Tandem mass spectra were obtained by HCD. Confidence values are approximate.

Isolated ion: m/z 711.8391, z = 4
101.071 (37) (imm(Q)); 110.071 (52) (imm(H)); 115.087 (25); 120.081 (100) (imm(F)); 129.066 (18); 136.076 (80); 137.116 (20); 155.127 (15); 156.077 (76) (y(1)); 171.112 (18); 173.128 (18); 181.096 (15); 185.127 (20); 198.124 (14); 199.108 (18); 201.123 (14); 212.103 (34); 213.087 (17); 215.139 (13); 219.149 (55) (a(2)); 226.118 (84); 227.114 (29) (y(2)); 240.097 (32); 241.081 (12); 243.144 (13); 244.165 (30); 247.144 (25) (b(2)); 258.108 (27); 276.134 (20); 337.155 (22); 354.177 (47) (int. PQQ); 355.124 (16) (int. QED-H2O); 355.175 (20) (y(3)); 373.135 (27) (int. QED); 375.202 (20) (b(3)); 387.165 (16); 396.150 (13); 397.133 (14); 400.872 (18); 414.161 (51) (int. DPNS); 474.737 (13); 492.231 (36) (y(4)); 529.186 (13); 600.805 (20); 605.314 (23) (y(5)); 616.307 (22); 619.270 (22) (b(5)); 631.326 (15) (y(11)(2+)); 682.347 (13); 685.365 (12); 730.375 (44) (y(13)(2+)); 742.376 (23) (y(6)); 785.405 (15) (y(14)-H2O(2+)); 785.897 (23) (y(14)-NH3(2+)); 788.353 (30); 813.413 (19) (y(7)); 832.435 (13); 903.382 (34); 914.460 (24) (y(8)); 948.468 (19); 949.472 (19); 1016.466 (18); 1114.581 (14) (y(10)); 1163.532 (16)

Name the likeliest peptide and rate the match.
VFQEDPNSDPQQPTFSLTAHLHQAH (0.99)

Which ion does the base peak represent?
The ion imm(F) accounts for m/z 120.081: the immonium ion of phenylalanine.

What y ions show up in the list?
y1, y2, y3, y4, y5, y6, y7, y8, y10, y11 and y13.

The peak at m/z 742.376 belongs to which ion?
At m/z 742.376 the ion is y(6), which denotes the last 6 residues (HLHQAH), charge 1+.